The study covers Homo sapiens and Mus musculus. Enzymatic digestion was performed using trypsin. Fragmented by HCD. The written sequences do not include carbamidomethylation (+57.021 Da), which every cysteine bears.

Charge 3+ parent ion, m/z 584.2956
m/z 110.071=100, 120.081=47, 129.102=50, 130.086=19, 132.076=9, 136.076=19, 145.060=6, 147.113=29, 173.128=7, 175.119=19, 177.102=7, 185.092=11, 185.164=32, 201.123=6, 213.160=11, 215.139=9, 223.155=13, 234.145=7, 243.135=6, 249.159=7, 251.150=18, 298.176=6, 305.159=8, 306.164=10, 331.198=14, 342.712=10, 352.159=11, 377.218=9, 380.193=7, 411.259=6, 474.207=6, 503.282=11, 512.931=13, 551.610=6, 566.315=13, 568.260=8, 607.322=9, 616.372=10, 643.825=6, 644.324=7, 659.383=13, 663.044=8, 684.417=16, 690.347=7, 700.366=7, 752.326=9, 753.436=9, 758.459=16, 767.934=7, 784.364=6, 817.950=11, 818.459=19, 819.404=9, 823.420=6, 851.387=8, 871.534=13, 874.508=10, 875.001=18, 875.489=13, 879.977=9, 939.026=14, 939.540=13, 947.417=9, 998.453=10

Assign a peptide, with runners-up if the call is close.
#1 VDHLDGDVFHITAPSK: 99%

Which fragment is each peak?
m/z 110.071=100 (immonium H), 120.081=47 (immonium F), 129.102=50 (y1-H2O), 130.086=19 (y1-NH3), 132.076=9 (none), 136.076=19 (none), 145.060=6 (none), 147.113=29 (y1), 173.128=7 (none), 175.119=19 (none), 177.102=7 (none), 185.092=11 (none), 185.164=32 (none), 201.123=6 (none), 213.160=11 (none), 215.139=9 (none), 223.155=13 (none), 234.145=7 (y2), 243.135=6 (none), 249.159=7 (none), 251.150=18 (none), 298.176=6 (none), 305.159=8 (none), 306.164=10 (none), 331.198=14 (y3), 342.712=10 (none), 352.159=11 (b3), 377.218=9 (y7(2+)), 380.193=7 (none), 411.259=6 (none), 474.207=6 (none), 503.282=11 (y5), 512.931=13 (y14(3+)), 551.610=6 (none), 566.315=13 (none), 568.260=8 (b10(2+)), 607.322=9 (none), 616.372=10 (y6), 643.825=6 (y12(2+)), 644.324=7 (y12(2+) 13C), 659.383=13 (none), 663.044=8 (none), 684.417=16 (none), 690.347=7 (none), 700.366=7 (y13(2+)), 752.326=9 (b7), 753.436=9 (y7), 758.459=16 (none), 767.934=7 (none), 784.364=6 (none), 817.950=11 (none), 818.459=19 (none), 819.404=9 (none), 823.420=6 (none), 851.387=8 (b8), 871.534=13 (none), 874.508=10 (none), 875.001=18 (none), 875.489=13 (none), 879.977=9 (none), 939.026=14 (none), 939.540=13 (none), 947.417=9 (none), 998.453=10 (b9)